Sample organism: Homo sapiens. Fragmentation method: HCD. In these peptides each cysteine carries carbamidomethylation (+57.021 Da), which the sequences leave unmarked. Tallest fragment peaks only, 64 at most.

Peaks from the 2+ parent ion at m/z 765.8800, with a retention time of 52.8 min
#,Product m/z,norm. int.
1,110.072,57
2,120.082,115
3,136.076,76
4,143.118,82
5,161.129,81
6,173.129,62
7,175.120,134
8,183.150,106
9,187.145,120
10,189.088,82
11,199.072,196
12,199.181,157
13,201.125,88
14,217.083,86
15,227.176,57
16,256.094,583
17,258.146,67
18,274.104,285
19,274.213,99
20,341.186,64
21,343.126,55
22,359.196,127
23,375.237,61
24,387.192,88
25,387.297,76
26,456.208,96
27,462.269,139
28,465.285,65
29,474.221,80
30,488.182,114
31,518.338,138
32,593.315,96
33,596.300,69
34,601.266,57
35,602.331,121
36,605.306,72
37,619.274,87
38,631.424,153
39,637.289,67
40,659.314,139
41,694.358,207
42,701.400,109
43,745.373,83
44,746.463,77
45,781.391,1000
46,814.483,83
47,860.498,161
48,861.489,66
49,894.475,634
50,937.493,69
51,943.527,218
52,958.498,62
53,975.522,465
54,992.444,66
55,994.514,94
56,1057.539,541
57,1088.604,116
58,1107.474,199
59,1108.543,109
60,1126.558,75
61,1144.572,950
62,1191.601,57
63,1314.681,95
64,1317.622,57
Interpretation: DTGLSYLSTMSSLR
Confidence: secure
Modified residues: none; Share of listed intensity explained: 59%; Bonds covered: 11 of 13; Observed mass: 1529.745 Da; Order not shown by the fragments: D1-T2, S12-L13
Peaks accounted for: 781.391: y7+, 1144.572: y10+, 894.475: y8+, 256.094: b3-H2O+, 1057.539: y9+, 274.104: b3+, 694.358: y6+, 199.072: b2-H2O+, 462.269: y4+, 175.120: y1+, 359.196: a4+, 456.208: b5-H2O+, 593.315: y5+, 1314.681: y12+, 387.192: b4+, 201.125: internal-LS, 619.274: b6-H2O+, 217.083: b2+, 189.088: a2+, 474.221: b5+, 136.076: Y immonium, 1126.558: y10-H2O+, 258.146: internal-GLS, 637.289: b6+, 173.129: internal-LS-CO, 375.237: y3+